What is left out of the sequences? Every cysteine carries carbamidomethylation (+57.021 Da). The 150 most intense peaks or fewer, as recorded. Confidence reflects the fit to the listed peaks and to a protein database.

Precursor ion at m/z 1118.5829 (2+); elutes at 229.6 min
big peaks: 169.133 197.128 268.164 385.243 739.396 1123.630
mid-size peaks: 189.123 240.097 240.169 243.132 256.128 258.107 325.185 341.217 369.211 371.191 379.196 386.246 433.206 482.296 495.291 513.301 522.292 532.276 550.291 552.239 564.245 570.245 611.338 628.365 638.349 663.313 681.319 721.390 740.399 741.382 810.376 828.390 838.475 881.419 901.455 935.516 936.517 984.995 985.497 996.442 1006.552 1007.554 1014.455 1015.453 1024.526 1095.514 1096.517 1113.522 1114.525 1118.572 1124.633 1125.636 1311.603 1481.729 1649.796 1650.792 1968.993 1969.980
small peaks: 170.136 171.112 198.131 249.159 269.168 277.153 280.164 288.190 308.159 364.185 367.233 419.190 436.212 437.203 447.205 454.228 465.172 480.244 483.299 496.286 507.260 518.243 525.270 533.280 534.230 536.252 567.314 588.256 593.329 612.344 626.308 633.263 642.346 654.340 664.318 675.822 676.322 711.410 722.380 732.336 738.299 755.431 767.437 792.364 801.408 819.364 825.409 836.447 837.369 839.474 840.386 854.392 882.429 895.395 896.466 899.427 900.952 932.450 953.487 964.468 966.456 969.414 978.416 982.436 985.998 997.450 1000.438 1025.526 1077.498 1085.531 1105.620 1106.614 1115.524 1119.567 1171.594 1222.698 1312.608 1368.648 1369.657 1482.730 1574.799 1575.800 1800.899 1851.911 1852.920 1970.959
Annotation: [(189.123, "y2"), (288.190, "y3"), (385.243, "y4"), (513.301, "y5"), (642.346, "y6"), (755.431, "y7"), (1123.630, "y11"), (1222.698, "y12"), (277.153, "b2"), (364.185, "b3"), (681.319, "b6"), (828.390, "b7"), (899.427, "b8"), (1014.455, "b9"), (1113.522, "b10"), (1368.648, "b13"), (1481.729, "b14"), (1851.911, "b17"), (171.112, "y2-H2O"), (367.233, "y4-H2O"), (1105.620, "y11-H2O"), (433.206, "b4-H2O"), (532.276, "b5-H2O"), (663.313, "b6-H2O"), (810.376, "b7-H2O"), (881.419, "b8-H2O"), (996.442, "b9-H2O"), (1095.514, "b10-H2O"), (249.159, "a2"), (1085.531, "a10"), (1118.572, "precursor++"), (256.128, "internal PTG"), (268.164, "internal PVA"), (325.185, "internal QPV"), (369.211, "internal PTGI"), (371.191, "internal IEQ"), (454.228, "internal EQPV"), (482.296, "internal PTGII"), (611.338, "internal PTGIIE"), (269.168, "internal PVA 13C"), (386.246, "y4 13C"), (483.299, "internal PTGII 13C"), (533.280, "b5-H2O 13C"), (612.344, "internal PTGIIE 13C"), (664.318, "b6-H2O 13C"), (882.429, "b8-H2O 13C"), (997.450, "b9-H2O 13C"), (1015.453, "b9 13C"), (1096.517, "b10-H2O 13C"), (1106.614, "y11-H2O 13C"), (1114.525, "b10 13C"), (1115.524, "b10 13C2"), (1124.633, "y11 13C"), (1125.636, "y11 13C2"), (1369.657, "b13 13C"), (1482.730, "b14 13C"), (1852.920, "b17 13C")]
Possible sequences:
1. YLSSVMFADVPTGIIEQPVAV [firm, 99%]
PTMs: none; Chemical formula: C103H162N22O31S; Precursor mass error: +0.7 ppm; Matched intensity: 48%; Cleavages seen: 14 of 20; Precursor neutral mass: 2235.151 Da; Order not fixed by the main ion series: Y1-L2, S4-M6, P11-G13, A20-V21

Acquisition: Sample details: organism: Synechococcus; treatment: cyanophage infection. The proteins were cleaved with trypsin. Recorded with HCD fragmentation (instrument: Q Exactive).